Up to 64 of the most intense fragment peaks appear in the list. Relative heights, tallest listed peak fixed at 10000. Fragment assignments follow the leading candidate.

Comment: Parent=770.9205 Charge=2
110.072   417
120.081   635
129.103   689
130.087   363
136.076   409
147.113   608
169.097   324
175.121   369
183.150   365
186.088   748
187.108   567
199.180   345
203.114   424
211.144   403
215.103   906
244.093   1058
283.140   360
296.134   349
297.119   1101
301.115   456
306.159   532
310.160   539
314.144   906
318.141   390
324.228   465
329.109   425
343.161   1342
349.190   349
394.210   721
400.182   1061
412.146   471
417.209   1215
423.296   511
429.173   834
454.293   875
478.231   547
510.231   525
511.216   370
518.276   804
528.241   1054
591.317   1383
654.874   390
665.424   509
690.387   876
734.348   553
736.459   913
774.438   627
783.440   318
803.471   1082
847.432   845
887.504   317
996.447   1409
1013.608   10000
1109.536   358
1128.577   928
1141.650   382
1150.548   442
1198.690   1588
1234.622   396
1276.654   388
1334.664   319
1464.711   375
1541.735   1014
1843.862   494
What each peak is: y(1) +K = 147.11 | y(3) +AM = 349.19 | y(4) +E = 478.23 | y(5) +L = 591.32 | y(6) +V = 690.39 | y(7) +L = 803.47 | y(9) +PI = 1013.61 | y(11) +GQ = 1198.69 | b(2) +VD = 215.10 | b(3) +Q = 343.16 | b(4) +G = 400.18 | b(5) +Q = 528.24 | y(1)-H2O = 129.10 | y(1)-NH3 = 130.09 | y(12)-H2O(2+) = 654.87 | b(5)-H2O = 510.23 | b(5)-NH3 = 511.22 | a(2) = 187.11 | int PI-CO = 183.15 | int QG = 186.09 | int PI = 211.14 | int DQ = 244.09 | int GQP = 283.14 | int DQG = 301.12 | int QGQ = 314.14 | int PIL = 324.23 | int PILV = 423.30 | int DQGQ = 429.17 | int PILVLE = 665.42
Match: VDQGQPILVLEAMK - firm, 99%
Modified residues: none
Chemical formula: C68H117N17O21S
Explained intensity: 60%
Backbone bonds with an ion: 10 of 13
Order taken from the database: V1-D2, P6-I7, A12-M13

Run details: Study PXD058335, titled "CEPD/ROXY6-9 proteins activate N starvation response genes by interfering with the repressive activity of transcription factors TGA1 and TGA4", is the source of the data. The sample originates from Arabidopsis thaliana. Experimental condition: strain: Col-0; material: root; treatment: biotin 150 µM, 1 h; extract: streptavidin pull-down of biotinylated proteins. Protein digestion was performed with trypsin. Spectra were acquired on Q Exactive HF. Fragments with a clear isotope pattern were recalculated as singly charged ions.